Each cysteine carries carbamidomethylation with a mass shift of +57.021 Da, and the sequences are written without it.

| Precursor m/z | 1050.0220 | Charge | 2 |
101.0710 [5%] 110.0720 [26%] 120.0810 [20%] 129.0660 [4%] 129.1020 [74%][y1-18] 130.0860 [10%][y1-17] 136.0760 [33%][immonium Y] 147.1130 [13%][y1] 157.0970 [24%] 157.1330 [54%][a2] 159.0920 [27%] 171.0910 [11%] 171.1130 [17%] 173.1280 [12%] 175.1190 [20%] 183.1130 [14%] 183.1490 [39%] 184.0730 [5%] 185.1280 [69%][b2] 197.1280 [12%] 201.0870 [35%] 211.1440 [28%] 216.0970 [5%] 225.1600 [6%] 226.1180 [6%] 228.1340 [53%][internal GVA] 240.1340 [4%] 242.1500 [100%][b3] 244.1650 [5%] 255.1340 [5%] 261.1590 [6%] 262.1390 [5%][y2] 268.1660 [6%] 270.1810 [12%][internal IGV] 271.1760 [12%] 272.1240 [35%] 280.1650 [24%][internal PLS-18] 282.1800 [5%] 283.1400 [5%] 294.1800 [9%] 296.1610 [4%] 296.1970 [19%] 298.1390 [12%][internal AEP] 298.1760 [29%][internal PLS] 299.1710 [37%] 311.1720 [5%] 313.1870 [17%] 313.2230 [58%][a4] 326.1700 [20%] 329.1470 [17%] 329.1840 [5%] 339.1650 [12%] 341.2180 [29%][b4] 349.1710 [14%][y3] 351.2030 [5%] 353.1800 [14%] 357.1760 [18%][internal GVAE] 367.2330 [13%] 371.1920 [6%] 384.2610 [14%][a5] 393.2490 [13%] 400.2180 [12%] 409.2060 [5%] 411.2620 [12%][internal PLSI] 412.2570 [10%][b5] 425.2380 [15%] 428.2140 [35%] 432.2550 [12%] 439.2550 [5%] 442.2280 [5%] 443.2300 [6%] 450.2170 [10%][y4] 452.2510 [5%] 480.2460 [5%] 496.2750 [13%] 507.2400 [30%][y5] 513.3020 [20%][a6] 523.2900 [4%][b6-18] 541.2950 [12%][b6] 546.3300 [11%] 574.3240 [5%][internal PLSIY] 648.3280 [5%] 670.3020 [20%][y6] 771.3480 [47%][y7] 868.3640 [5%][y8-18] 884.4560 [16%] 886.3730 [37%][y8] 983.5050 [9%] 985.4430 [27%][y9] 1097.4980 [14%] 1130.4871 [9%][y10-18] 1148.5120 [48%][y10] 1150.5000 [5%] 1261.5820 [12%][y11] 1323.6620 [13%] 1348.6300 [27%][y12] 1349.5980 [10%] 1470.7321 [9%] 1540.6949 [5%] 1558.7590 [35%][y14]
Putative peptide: AIGVAEPLSIYVDTYGTSDK, near certain
Mods: none
Mass error: -8.4 ppm
Backbone bonds with an ion: 17 of 19
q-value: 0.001
Precursor neutral mass: 2098.029 Da
Order not fixed by the main ion series: A1-I2, P7-L8

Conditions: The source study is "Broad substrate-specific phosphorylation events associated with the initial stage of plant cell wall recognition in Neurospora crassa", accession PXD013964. The material is from Neurospora crassa. Sample conditions: strain: FGSC 2489; genotype: wild type; medium: Vogel's salts, pre-grown on 2% sucrose; treatment: glucomannodextrins; dose: 2 mM; time: 2 minute. Digestion enzyme: trypsin. Instrument for these spectra: Q Exactive.